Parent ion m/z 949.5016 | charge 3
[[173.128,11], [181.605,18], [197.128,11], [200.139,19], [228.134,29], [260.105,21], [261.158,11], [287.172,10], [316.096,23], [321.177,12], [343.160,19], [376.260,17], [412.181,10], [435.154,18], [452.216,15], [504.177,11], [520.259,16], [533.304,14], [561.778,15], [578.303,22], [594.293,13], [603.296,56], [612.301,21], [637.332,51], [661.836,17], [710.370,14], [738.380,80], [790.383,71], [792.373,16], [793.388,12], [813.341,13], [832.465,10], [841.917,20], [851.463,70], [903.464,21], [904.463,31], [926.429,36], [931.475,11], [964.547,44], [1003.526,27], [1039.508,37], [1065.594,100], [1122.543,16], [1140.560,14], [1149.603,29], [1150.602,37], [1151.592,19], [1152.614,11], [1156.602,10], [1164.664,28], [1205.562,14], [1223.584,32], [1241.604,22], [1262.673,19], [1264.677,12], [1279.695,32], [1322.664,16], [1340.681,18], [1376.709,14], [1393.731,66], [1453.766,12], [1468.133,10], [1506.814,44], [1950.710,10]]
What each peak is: 287.172 (internal TGK), 316.096 (b3-H2O), 321.177 (y3), 343.160 (internal IND), 435.154 (b4), 452.216 (y4), 504.177 (b5-H2O), 520.259 (b9^2), 533.304 (y10^2), 561.778 (b10-H2O^2), 612.301 (b11-H2O^2), 637.332 (y6), 661.836 (b12-H2O^2), 738.380 (y7), 813.341 (b7), 841.917 (b15^2), 851.463 (y8), 926.429 (b8), 964.547 (y9), 1039.508 (b9), 1065.594 (y10), 1122.543 (b10-H2O), 1140.560 (b10), 1164.664 (y11), 1223.584 (b11-H2O), 1241.604 (b11), 1262.673 (y12-NH3), 1279.695 (y12), 1322.664 (b12-H2O), 1340.681 (b12), 1376.709 (y13-NH3), 1393.731 (y13), 1453.766 (b13), 1506.814 (y14)
Candidates, best first:
* DSMTSKYLLTTVINDVTLLTGKMSSK	0.99
Chemical formula: C123H212N30O42S2
Mass error: +0.5 ppm
Intensity explained: 62%
Bonds covered: 17 of 25
Source protein: Nuclear pore complex protein Nup205 (Nup205, Q8IQV9)
Location: 1883-1908
Measured neutral mass: 2845.483 Da
Order not shown by the fragments: D1-T4, S5-Y7, G21-K22, S24-K26
Likely also present: NLGNSC[Carbamidomethyl]YINSVMQVLFVIPDFQQR/3 at m/z 948.14, with 228.134 (b2), 578.303 (y4), 790.383 (y6), 903.464 (y7), 1149.603 (y9)

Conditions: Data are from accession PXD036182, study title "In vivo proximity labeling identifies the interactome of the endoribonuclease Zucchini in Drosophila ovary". The sample was obtained from Drosophila melanogaster. Conditions of this sample: material: ovary; genotype: transgenic Zucchini-TurboID; treatment: bait: Zucchini-TurboID; extract: streptavidin-enriched biotinylated peptides. Proteins were digested with trypsin. Acquired on Orbitrap Eclipse with HCD.